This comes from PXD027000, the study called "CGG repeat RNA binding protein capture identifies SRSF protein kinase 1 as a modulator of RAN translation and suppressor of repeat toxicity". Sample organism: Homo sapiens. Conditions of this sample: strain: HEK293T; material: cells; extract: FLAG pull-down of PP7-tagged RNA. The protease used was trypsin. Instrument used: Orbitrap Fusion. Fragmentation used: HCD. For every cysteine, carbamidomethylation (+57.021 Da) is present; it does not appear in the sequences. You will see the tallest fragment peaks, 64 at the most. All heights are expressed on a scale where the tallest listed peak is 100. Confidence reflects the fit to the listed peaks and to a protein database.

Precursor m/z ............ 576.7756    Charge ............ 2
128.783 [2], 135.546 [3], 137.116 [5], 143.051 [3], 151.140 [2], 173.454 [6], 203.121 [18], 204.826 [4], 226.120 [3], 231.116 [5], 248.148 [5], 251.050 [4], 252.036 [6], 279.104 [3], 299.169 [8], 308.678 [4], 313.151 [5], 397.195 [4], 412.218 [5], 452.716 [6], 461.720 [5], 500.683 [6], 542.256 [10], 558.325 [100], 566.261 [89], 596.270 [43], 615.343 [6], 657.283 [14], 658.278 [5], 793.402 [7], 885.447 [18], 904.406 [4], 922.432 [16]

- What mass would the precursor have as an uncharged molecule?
  The expression (m/z − 1.00728) × 2 evaluates to 1151.537 Da.

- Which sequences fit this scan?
  MVEK[Label:13C(6)15N(2)]DQDGGR[Label:13C(6)15N(4)]
ID confidence: 0.99

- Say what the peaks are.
  299.169 -> y3 | 542.256 -> y5 | 657.283 -> y6 | 397.195 -> y7(2+) | 922.432 -> y8 | 461.720 -> y8(2+) | 231.116 -> b2 | 452.716 -> y8-18(2+) | 203.121 -> a2

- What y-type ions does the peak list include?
  y3, y5, y6, y7 and y8.

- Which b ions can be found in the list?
  b2.

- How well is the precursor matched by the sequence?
  The error is +0.6 ppm, given a calculated m/z of 576.7753.

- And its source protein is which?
  Small ribosomal subunit protein eS19 (RPS19, P39019), residues 112 to 121.